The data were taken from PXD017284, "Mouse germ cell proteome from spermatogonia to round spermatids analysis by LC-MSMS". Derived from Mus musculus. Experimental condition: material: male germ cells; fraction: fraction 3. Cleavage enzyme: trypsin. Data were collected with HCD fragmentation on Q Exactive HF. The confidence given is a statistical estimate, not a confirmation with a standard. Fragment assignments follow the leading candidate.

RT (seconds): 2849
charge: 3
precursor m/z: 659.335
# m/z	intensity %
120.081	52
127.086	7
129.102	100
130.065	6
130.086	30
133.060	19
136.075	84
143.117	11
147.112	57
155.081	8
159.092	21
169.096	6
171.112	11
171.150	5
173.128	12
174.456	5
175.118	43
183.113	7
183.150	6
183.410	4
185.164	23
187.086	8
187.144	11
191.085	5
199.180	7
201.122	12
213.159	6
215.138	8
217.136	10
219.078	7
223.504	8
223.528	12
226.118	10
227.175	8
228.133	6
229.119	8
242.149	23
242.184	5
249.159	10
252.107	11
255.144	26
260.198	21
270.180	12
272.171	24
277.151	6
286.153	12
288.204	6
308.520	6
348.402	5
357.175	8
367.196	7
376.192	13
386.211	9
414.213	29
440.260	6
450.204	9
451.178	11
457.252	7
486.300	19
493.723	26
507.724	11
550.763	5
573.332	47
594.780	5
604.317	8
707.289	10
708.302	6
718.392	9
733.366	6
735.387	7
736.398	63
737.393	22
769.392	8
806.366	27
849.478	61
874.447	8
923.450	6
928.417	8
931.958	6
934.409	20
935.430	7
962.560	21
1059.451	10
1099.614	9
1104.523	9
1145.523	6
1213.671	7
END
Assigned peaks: 175.118: y1, 272.171: y2, 486.300: y4, 573.332: y5, 736.398: y6, 849.478: y7, 962.560: y8, 1099.614: y9, 1213.671: y10, 874.447: y15^2, 931.958: y16^2, 229.119: b2, 507.724: b9^2, 255.144: y2-NH3, 718.392: y6-H2O, 923.450: y16-NH3^2, 201.122: a2, 136.075: immonium Y
Sequence: LN[+0.9840]GPQDHNHLLYSTIPR
Match confidence: 98%
Mods: deamidation on N2
Chemical formula: C87H134N26O27
Order not shown by the fragments: G3-H7, T14-I15